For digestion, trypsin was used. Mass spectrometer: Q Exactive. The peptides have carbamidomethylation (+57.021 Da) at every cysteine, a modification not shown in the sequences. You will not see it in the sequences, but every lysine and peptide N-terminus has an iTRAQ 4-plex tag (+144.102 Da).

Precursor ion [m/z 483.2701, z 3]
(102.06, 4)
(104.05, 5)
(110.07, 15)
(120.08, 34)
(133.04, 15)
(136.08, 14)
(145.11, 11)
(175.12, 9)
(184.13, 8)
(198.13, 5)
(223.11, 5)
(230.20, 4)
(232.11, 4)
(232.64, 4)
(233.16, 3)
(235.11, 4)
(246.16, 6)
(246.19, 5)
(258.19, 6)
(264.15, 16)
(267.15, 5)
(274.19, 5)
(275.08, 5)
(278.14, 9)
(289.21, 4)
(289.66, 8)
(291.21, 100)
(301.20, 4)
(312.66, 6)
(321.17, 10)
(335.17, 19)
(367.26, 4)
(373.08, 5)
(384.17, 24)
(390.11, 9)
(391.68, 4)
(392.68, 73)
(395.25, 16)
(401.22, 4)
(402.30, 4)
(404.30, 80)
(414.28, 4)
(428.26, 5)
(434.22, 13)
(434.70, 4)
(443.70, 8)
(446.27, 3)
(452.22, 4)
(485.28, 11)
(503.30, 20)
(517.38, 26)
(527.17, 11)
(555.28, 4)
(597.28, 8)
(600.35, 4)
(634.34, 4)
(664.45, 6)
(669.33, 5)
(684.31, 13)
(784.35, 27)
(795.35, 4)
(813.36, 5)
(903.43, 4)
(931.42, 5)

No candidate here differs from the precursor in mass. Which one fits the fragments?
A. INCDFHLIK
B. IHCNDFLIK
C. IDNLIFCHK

Pick B, IHCNDFLIK. Matched b and y fragment ions: 5 for A, 14 for B and 3 for C.

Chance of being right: 99%
Fragment ions:
- 110.07: H immonium
- 120.08: F immonium
- 133.04: C(cam) immonium
- 145.11: tag ion
- 198.13: b2 2+
- 230.20: a1
- 258.19: b1
- 274.19: y1-NH3
- 275.08: CN internal
- 278.14: b3 2+
- 291.21: y1
- 335.17: b4 2+
- 367.26: a2
- 384.17: b5-NH3 2+
- 390.11: CND internal
- 392.68: b5 2+
- 395.25: b2
- 404.30: y2
- 517.38: y3
- 527.17: HCND internal
- 555.28: b3
- 664.45: y4
- 669.33: b4
- 784.35: b5
- 903.43: a6
- 931.42: b6